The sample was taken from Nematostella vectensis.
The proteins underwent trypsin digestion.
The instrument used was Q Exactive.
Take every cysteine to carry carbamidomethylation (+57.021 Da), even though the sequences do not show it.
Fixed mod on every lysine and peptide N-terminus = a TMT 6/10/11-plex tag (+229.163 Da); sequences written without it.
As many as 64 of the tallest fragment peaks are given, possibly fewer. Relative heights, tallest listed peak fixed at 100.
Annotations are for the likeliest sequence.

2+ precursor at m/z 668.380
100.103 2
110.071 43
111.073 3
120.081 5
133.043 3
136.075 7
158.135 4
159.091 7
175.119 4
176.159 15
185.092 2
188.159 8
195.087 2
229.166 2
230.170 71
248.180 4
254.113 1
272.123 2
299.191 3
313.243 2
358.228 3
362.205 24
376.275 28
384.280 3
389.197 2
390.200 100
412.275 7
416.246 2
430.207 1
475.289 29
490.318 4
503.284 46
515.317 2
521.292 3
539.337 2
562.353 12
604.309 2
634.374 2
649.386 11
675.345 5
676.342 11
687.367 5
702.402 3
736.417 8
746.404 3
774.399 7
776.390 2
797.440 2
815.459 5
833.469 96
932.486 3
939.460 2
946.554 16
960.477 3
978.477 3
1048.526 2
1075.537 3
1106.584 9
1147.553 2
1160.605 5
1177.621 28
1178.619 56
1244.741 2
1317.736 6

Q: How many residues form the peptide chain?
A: Residue count: 7.

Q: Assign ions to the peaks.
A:
* 376.275 = y(1) +K
* 562.353 = y(2) +W
* 649.386 = y(3) +S
* 736.417 = y(4) +S
* 833.469 = y(5) +P
* 946.554 = y(6) +I
* 390.200 = b(1) +C
* 503.284 = b(2) +I
* 687.367 = b(4) +PS
* 774.399 = b(5) +S
* 960.477 = b(6) +W
* 815.459 = y(5)-H2O
* 362.205 = a(1)
* 475.289 = a(2)
* 746.404 = a(5)
* 932.486 = a(6)
* 185.092 = int(PS)
* 254.113 = int(PSS-H2O)
* 272.123 = int(PSS)
* 133.043 = C(cam) immonium
* 159.091 = W immonium
* 230.170 = cleaved tag

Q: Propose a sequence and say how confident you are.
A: CIPSSWK
ID confidence: almost certain, 99%

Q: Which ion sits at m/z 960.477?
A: The m/z 960.477 peak is b(6), meaning the first 6 residues (CIPSSW), charge 1+.

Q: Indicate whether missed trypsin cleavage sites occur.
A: No site was missed.

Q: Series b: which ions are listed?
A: b1, b2, b4, b5 and b6.